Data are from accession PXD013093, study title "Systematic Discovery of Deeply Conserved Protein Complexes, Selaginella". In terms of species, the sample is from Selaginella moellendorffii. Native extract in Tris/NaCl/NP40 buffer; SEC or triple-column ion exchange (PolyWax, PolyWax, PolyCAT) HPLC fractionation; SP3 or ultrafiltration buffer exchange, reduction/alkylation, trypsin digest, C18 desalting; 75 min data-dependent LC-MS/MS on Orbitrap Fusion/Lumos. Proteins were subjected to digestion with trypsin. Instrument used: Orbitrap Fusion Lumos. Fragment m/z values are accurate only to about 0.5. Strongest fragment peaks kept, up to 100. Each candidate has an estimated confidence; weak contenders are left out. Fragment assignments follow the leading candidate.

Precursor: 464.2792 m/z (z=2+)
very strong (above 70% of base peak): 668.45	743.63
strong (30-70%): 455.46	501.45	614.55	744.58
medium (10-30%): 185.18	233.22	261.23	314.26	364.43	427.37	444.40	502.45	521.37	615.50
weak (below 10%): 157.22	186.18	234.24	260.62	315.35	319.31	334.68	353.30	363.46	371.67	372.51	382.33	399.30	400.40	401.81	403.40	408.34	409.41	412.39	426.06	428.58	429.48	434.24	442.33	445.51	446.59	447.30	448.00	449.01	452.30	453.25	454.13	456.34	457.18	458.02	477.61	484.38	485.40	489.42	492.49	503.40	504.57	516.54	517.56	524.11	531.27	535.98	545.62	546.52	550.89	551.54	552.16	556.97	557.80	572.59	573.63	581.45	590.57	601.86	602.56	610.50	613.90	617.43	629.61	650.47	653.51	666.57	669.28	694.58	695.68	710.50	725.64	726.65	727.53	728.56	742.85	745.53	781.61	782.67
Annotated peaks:
* 157.22 = a2
* 185.18 = b2
* 234.24 = y2
* 314.26 = b3
* 372.51 = y7^2
* 427.37 = b4
* 444.40 = y4
* 445.51 = y4 M+1
* 455.46 = precursor-18^2
* 501.45 = y5
* 502.45 = y5 M+1
* 581.45 = b6
* 614.55 = y6
* 615.50 = y6 M+1
* 694.58 = b7
* 695.68 = b7 M+1
* 743.63 = y7
* 744.58 = y7 M+1
* 781.61 = b8
* 782.67 = b8 M+1
Peptide call: ALELGPISK 99%
Calculated monoisotopic mass: 926.5437 Da
Mass error: +0.2 ppm
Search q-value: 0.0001